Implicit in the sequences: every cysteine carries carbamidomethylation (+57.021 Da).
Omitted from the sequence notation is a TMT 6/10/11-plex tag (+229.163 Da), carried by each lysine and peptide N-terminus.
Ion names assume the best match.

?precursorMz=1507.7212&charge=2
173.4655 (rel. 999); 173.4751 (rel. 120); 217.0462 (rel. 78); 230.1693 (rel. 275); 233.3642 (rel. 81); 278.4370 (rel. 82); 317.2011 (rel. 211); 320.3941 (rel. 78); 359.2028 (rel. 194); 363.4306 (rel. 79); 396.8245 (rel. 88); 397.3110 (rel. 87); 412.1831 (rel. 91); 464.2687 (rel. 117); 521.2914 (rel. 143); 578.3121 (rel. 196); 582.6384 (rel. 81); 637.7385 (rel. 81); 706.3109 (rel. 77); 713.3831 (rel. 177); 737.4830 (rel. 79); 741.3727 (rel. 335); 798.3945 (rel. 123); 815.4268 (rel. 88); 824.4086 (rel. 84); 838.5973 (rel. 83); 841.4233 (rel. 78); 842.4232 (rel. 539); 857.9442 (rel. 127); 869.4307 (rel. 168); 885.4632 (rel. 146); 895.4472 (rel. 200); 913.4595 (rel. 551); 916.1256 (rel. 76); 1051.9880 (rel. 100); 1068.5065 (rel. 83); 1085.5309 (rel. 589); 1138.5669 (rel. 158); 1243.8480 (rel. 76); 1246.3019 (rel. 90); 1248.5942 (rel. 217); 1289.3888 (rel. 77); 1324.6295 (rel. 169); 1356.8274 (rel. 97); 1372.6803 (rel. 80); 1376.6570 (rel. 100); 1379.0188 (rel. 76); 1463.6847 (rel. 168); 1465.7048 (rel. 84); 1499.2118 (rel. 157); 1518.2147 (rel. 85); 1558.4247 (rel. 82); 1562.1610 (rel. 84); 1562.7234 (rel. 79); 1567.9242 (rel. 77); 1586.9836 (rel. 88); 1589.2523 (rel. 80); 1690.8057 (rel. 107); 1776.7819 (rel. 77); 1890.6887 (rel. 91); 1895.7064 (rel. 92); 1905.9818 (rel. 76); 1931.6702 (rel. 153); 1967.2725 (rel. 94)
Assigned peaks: y_3 +PSR = 359.2028 | y_10 = 1085.5309 | y_11 +Y = 1248.5942 | y_12 +Q = 1376.6570 | y_13 +S = 1463.6847 | y_15 +NL = 1690.8057 | b_1 +S = 317.2011 | b_2 +F = 464.2687 | b_3 +G = 521.2914 | b_4 +G = 578.3121 | b_5 +Y = 741.3727 | b_6 +T = 842.4232 | b_7 +A = 913.4595 | b_9 +PQ = 1138.5669 | b_11 +AD = 1324.6295 | y_10-NH3 = 1068.5065 | b_6-H2O = 824.4086 | b_7-H2O = 895.4472 | a_5 = 713.3831 | a_7 = 885.4632 | p-NH3++ = 1499.2118 | PQAD internal = 412.1831 | tag ion = 230.1693
Ranked matches:
#1 SFGGYTAPQADNLSQYPQSGTQQPSR (0.99)
Modifications: only the fixed ones
Formula: C127[13C]4H197N36[15N]O45
Theoretical neutral mass: 3013.4369 Da
Error: -3.0 ppm
Matched intensity: 52%
Protein's organism: Chaetomium thermophilum
Neutral mass: 3013.428 Da

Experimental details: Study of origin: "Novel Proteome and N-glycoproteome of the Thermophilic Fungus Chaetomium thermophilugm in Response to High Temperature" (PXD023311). Taxon: Thermochaetoides thermophila. Experimental condition: strain: CGMCC 3.17990; material: mycelium; medium: CCM medium; time: 3 days growth; temperature: 30, 50 and 55 °C mixed in one TMT set; fraction: 8. Peptides were generated by digestion with trypsin. How were the spectra acquired? On Q Exactive Plus, using HCD.